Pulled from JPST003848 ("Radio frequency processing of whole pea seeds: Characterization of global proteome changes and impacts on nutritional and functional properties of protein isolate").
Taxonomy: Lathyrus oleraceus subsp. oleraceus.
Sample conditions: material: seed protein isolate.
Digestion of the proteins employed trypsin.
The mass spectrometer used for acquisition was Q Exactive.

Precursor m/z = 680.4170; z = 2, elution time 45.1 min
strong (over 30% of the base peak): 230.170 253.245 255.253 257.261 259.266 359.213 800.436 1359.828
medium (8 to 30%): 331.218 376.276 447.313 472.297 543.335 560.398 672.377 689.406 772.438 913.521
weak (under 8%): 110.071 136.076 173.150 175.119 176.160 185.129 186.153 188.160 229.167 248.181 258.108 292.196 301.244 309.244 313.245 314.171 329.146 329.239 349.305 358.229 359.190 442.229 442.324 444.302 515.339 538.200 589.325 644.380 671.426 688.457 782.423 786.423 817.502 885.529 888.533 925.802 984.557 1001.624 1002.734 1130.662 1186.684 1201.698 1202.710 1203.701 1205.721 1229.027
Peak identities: {"376.276": "y1+ +K(tmt)", "447.313": "y2+ +A", "560.398": "y3+ +I", "688.457": "y4+ +Q", "817.502": "y5+ +E", "888.533": "y6+ +A", "1001.624": "y7+ +L", "359.213": "b1+ +(tmt)-E", "472.297": "b2+ +L", "543.335": "b3+ +A", "672.377": "b4+ +E", "800.436": "b5+ +Q", "913.521": "b6+ +I", "984.557": "b7+ +A", "671.426": "y4-NH3+", "782.423": "b5-H2O+", "331.218": "a1+", "444.302": "a2+", "515.339": "a3+", "644.380": "a4+", "772.438": "a5+", "885.529": "a6+", "1359.828": "p+", "314.171": "internal LAE", "329.146": "internal AEQ", "442.229": "internal LAEQ", "230.170": "cleaved tag"}
Best hit: (tmt)-ELAEQIAK(tmt) - secure, 99%
PTMs: a TMT 6/10/11-plex tag on the N-terminus and a TMT 6/10/11-plex tag on K8
Calculated monoisotopic mass: 1358.8175 Da
Cleavages seen: 7 of 7
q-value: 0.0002
From protein: STI1/HOP DP domain-containing protein (KIW84_056463, A0A9D4X3A9)
Residues: 66-73
Species: Pisum sativum
Measured neutral mass: 1358.819 Da